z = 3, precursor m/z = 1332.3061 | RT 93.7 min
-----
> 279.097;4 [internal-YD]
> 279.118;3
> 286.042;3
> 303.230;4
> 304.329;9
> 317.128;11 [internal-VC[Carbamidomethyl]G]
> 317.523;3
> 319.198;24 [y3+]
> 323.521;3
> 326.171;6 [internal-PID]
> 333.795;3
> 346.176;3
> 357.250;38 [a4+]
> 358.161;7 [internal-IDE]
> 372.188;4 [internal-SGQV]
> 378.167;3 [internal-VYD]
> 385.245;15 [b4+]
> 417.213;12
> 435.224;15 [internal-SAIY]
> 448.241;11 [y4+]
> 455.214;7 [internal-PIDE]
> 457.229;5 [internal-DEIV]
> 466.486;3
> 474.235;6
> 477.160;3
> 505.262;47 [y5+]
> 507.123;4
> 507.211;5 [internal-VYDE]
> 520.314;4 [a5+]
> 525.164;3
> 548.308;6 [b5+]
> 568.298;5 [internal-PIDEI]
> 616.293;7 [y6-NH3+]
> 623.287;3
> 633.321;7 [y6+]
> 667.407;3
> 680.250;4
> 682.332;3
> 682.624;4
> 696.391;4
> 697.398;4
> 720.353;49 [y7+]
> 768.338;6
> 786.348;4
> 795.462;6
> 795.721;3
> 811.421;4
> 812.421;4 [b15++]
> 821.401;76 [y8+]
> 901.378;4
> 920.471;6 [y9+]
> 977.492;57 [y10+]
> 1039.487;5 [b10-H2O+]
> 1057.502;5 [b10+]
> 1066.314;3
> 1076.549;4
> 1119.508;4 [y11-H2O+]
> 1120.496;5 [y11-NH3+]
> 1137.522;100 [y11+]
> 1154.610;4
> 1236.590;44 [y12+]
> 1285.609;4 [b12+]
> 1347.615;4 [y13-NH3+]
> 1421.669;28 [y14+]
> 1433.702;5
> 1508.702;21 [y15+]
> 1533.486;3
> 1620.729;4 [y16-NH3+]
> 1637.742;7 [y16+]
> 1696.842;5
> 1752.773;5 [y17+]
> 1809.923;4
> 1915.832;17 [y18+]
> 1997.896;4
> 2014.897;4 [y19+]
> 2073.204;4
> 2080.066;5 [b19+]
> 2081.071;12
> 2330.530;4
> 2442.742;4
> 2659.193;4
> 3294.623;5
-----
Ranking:
  LSAIYGGTYMLDKPIDEIVYDESGQVC[Carbamidomethyl]GVTSQGETAK [99%]
Precursor error: +2.5 ppm
Intensity explained: 79%
Observed mass: 3993.896 Da

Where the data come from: Protein cleavage by trypsin. The spectra were recorded on Q Exactive.